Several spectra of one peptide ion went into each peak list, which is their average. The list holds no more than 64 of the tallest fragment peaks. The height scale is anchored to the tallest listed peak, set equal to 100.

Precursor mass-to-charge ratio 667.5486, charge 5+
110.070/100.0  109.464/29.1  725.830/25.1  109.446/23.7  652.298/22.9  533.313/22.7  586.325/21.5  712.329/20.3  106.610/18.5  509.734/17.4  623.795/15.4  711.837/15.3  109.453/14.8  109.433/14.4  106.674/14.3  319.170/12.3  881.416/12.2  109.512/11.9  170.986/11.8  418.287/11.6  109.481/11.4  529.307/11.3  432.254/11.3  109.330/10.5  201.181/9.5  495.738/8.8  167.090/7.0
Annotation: y3 = 319.170; y4 = 432.254; y5 = 529.307; y6 = 586.325; b1 = 418.287; b2 = 533.313; b5 = 881.416; b6 2+ = 509.734; b8 2+ = 623.795; b9 2+ = 652.298; b10 2+ = 725.830; Imm-H = 110.070
Top candidate: [iTRAQ8plex]-IDMGC[Carbamidomethyl]HIDGFIALVGHTHVLQEGPLSGR [0.90]
Backbone bonds with an ion: 11 of 27
Protein's organism: Arabidopsis thaliana
Order not shown by the fragments: M3-C5, I7-D8, I11-E22, S26-R28

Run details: Species: Arabidopsis thaliana. The peptide ions were fragmented by HCD.